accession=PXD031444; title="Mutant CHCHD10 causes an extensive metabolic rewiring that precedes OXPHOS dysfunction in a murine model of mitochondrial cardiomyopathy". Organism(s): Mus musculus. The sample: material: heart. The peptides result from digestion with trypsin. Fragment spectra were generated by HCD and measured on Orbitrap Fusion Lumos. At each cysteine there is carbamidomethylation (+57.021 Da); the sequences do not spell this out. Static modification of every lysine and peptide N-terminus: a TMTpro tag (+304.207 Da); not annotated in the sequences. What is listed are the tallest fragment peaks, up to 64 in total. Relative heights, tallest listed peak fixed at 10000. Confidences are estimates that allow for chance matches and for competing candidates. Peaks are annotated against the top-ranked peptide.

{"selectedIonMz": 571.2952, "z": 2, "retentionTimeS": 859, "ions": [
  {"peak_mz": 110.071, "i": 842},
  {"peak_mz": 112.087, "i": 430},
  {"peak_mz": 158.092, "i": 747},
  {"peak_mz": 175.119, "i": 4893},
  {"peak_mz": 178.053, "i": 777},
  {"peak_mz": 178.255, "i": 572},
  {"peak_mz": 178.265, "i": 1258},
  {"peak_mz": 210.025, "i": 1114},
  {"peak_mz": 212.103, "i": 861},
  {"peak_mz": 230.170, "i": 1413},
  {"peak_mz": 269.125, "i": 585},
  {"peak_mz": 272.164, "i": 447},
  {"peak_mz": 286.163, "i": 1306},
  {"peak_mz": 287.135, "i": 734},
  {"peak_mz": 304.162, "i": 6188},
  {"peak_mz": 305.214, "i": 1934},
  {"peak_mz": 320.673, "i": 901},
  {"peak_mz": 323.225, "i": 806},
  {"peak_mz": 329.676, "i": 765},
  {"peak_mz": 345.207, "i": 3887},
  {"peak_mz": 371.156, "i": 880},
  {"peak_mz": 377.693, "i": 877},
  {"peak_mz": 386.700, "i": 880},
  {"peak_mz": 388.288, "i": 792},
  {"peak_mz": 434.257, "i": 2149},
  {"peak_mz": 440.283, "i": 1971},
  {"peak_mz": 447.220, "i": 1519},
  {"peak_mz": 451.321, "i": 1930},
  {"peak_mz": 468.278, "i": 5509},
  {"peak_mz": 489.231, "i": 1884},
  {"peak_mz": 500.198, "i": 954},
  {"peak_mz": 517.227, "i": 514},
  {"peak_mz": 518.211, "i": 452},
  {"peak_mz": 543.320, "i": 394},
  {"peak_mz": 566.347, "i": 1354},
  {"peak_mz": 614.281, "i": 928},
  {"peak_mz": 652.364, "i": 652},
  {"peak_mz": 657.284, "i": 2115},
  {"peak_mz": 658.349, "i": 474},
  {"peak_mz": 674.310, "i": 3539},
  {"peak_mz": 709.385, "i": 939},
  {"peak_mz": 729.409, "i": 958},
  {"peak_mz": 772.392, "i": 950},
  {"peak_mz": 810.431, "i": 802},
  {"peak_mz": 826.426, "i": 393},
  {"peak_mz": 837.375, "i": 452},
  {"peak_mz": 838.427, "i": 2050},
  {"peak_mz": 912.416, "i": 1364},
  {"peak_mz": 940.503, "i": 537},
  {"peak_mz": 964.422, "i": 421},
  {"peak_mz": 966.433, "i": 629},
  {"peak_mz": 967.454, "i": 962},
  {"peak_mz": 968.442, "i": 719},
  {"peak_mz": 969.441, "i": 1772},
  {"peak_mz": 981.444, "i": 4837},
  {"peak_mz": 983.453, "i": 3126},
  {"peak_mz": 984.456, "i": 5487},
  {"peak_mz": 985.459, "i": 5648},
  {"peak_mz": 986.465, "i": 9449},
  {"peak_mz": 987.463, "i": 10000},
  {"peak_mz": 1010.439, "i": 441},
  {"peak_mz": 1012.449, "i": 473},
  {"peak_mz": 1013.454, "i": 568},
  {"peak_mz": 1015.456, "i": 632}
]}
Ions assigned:
175.119: y1
304.162: y2
674.310: y6
468.278: b1
652.364: b3
709.385: b4
838.427: b5
158.092: y1-NH3
287.135: y2-NH3
657.284: y6-NH3
440.283: a1
810.431: a5
371.156: int PSGE
500.198: int PSGEE
112.087: imm. R-NH3
305.214: cleaved tag
Peptide candidates:
  YPSGEER [firm, 99%]
Theoretical neutral mass: 1140.5736 Da; Precursor mass error: +2.0 ppm; Explained intensity: 30%; Bond coverage: 5 of 6; From protein: NADH dehydrogenase [ubiquinone] iron-sulfur protein 8, mitochondrial (Ndufs8, Q8K3J1); Protein positions: 106-112; Protein's organism: Mus musculus; Order taken from the database: P2-S3